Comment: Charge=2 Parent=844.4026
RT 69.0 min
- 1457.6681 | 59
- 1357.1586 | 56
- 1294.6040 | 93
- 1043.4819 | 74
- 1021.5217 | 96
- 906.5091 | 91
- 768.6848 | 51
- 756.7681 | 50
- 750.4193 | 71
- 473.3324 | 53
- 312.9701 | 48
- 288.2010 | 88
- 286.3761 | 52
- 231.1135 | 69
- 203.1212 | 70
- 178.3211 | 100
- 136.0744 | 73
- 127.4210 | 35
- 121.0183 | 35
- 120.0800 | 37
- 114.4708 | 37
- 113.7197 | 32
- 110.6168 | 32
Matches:
* MVYGTDN(deam)GVYLADLR | fairly confident, 90%
Modified residues: deamidation on N7
Molecular formula: C74H114N18O25S
Monoisotopic mass: 1686.7923 Da
Matched intensity: 51%
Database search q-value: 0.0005
Neutral mass: 1686.791 Da
Identified fragments: 288.2010 [y2] | 750.4193 [y6] | 906.5091 [y8] | 1021.5217 [y9] | 1294.6040 [y12] | 1457.6681 [y13] | 231.1135 [b2] | 203.1212 [a2] | 136.0744 [imm Y]

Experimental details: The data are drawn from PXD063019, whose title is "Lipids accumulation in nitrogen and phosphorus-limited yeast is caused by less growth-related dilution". The study's record names Yarrowia lipolytica and Rhodotorula toruloides. The sample: strain: IFO0880; material: cells; method: label-free data-dependent acquisition, Orbitrap Fusion Lumos. The sample was digested using trypsin. Fragmentation was done with HCD.